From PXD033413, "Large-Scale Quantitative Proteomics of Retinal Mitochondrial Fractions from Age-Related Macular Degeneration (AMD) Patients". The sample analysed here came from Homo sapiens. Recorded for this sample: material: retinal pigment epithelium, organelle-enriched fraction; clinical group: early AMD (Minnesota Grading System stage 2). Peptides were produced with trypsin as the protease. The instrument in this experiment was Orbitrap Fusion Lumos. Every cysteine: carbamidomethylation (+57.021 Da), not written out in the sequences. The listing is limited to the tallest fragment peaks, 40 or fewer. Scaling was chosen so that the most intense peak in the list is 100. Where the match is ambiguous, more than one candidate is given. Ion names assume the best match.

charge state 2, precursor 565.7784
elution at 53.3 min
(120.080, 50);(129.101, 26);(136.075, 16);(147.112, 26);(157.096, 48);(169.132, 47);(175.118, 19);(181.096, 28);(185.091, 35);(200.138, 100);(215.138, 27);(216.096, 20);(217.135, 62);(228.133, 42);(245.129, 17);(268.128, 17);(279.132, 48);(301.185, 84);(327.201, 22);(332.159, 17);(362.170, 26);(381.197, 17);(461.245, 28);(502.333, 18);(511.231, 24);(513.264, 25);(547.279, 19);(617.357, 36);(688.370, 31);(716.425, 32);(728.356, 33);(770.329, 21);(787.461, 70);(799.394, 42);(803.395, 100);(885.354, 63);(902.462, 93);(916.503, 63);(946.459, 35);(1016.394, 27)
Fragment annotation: y(1) (147.11) | y(3) (301.19) | y(6) (728.36) | y(7) (799.39) | y(8) (946.46) | b(2) (185.09) | b(3) (332.16) | y(1)-H2O (129.10) | y(5)-H2O (547.28) | a(2) (157.10) | internal YTP (362.17) | imm. F (120.08) | imm. Y (136.08)
Sequence: SPFAYYTPGK (99%)
Modified residues: none
Calculated monoisotopic mass: 1129.5444 Da
Mass error: -1.9 ppm
Intensity explained: 29%
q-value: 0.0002
Taxon: Homo sapiens
Measured neutral mass: 1129.542 Da
Stretches of unproven order: S1-P2, Y5-T7, P8-G9
Another precursor seems to contribute: NLVDNITGQR, 2+, precursor 565.30. Ions: y(1) (175.12) | b(2) (228.13) | b(3) (327.20) | y(4) (461.25) | y(6) (688.37) | y(7) (803.40) | y(8) (902.46)